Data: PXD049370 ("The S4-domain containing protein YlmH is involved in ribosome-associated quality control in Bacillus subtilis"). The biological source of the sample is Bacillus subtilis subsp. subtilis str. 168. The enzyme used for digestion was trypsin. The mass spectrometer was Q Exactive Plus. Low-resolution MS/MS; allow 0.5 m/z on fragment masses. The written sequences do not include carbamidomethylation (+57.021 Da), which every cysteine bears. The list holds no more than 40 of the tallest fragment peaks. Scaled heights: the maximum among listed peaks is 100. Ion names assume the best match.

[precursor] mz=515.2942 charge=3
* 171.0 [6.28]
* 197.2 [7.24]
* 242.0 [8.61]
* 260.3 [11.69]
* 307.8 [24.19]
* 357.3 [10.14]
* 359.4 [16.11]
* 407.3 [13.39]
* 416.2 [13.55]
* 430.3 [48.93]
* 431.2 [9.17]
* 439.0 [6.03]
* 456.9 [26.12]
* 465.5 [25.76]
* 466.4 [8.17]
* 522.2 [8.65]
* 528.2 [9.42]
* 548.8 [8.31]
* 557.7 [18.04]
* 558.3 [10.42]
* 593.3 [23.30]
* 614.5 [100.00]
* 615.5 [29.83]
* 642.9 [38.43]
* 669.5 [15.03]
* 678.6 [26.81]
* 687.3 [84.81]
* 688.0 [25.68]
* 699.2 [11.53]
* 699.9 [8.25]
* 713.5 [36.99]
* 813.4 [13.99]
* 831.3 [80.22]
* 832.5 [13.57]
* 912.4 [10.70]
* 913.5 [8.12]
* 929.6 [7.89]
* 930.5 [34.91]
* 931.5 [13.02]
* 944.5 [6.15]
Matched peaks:
| m/z | ion |
|---|---|
| 260.3 | y(2) |
| 359.4 | y(3) |
| 430.3 | y(4) |
| 614.5 | y(6) |
| 307.8 | y(6) 2+ |
| 713.5 | y(7) |
| 357.3 | y(7) 2+ |
| 929.6 | y(9) |
| 465.5 | y(9) 2+ |
| 687.3 | y(14) 2+ |
| 171.0 | b(2) |
| 528.2 | b(6) |
| 831.3 | b(9) |
| 416.2 | b(9) 2+ |
| 930.5 | b(10) |
| 522.2 | b(11) 2+ |
| 557.7 | b(12) 2+ |
| 593.3 | b(13) 2+ |
| 642.9 | b(14) 2+ |
| 699.9 | b(15) 2+ |
| 813.4 | b(9)-H2O |
| 407.3 | b(9)-H2O 2+ |
| 548.8 | b(12)-H2O 2+ |
| 431.2 | y(4) isotope |
| 832.5 | b(9) isotope |
| 931.5 | b(10) isotope |
Peptide: AVGTQASSEVIAAVLK
Confidence: 0.99
Competing matches: none close
Modified residues: none
Molecular formula: C67H118N18O23
Theoretical neutral mass: 1542.8617 Da
Mass error: -0.6 ppm
Matched intensity: 77%
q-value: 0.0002
Source protein: Methyl-accepting chemotaxis protein TlpC (tlpC, P39209)
Position in protein: 120-135
Organism: Bacillus subtilis
Neutral mass: 1542.861 Da
Stretches of unproven order: A1-V2, G3-A6, S8-E9